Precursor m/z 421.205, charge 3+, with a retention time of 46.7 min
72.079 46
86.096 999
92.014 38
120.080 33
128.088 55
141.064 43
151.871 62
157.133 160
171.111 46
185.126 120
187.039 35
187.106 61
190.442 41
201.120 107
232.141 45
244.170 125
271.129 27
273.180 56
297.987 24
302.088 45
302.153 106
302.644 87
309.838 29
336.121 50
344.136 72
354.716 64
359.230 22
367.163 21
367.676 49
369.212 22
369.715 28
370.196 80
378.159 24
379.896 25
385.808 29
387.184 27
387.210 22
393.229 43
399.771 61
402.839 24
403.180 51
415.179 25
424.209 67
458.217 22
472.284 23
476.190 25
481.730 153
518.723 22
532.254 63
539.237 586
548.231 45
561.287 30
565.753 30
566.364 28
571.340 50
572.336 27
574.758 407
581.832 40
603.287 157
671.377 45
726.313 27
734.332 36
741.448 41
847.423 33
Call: LADDLMAHYGR (prob. 0.99)
PTMs: none; Elemental formula: C54H84N16O17S; Monoisotopic mass: 1260.5921 Da; Matched intensity: 60%; Bond coverage: 8 of 10; Source protein: Electron transfer flavoprotein (fixC, I3R4M1); Position in protein: 414-424; Precursor neutral mass: 1260.593 Da
Ions assigned: 86.096 = L/I immonium, 157.133 = a(2), 185.126 = b(2), 232.141 = y(2), 302.153 = y(5)^2, 367.676 = y(6)^2, 387.184 = a(4), 415.179 = b(4), 424.209 = y(7)^2, 481.730 = y(8)^2, 532.254 = y(4), 539.237 = y(9)^2, 565.753 = y(10)-H2O^2, 574.758 = y(10)^2, 603.287 = y(5), 734.332 = y(6), 847.423 = y(7)

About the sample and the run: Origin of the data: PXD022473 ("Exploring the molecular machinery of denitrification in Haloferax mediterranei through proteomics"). In terms of species, the sample is from Haloferax mediterranei ATCC 33500. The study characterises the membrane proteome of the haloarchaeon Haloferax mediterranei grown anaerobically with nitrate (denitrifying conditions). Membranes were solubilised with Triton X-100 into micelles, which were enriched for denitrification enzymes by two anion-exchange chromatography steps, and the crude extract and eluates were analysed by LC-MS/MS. Recorded for this sample: strain: R-4 (ATCC 33500); material: membrane fraction (detergent micelles); genotype: wild type; treatment: anaerobic with 50 mM nitrate (denitrifying); time: 6 days anaerobic incubation; medium: 20% salt water with 0.5% yeast extract; extract: Triton X-100 solubilised membrane proteins; method: reversed-phase peptide LC, positive ESI QTOF, Auto MS/MS. For digestion, trypsin was used. Method used for fragmentation: CID.